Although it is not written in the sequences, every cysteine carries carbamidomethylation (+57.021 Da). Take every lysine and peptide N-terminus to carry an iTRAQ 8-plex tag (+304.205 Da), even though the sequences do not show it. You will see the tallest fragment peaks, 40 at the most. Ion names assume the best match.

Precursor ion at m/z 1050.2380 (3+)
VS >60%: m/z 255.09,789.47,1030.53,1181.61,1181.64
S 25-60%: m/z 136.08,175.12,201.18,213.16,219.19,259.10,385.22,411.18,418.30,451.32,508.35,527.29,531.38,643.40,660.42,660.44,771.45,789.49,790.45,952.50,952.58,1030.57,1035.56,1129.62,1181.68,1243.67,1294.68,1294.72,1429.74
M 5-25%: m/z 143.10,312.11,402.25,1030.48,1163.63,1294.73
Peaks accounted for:
175.12 → y1 +R
402.25 → y3 +NI
643.40 → y5 +LQ
771.45 → y6 +Q
1030.53 → y9 +GSN[Deamidated]
1129.62 → y10 +V
1243.67 → y11 +N
1429.74 → y13 +AD
418.30 → b1 +L
531.38 → b2 +L
660.42 → b3 +E
789.47 → b4 +E
1181.64 → b7 +YTQ
1294.72 → b8 +I
385.22 → y3-NH3
1035.56 → b6-H2O
1163.63 → b7-H2O
136.08 → immonium Y
Best candidate: LLEEYTQILVVNADNVGSN[Deamidated]QLQNIR (prob. 95%)
Elemental formula: C130[13C]7H226N37[15N]O46
Calculated monoisotopic mass: 3147.6719 Da
Matched intensity: 50%
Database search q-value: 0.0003
Precursor neutral mass: 3147.692 Da
Stretches of unproven order: Y5-Q7, L9-N12, A13-D14, G17-N19, L21-Q22, N23-I24

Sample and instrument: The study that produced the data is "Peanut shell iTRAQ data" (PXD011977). Species sampled: Arachis hypogaea. Conditions of this sample: run type: fraction series; material: shell; extract: high-pH reversed-phase peptide fraction; itraq channels: mixed treatment conditions. The peptides come from proteins digested with trypsin. Spectra from TripleTOF 5600.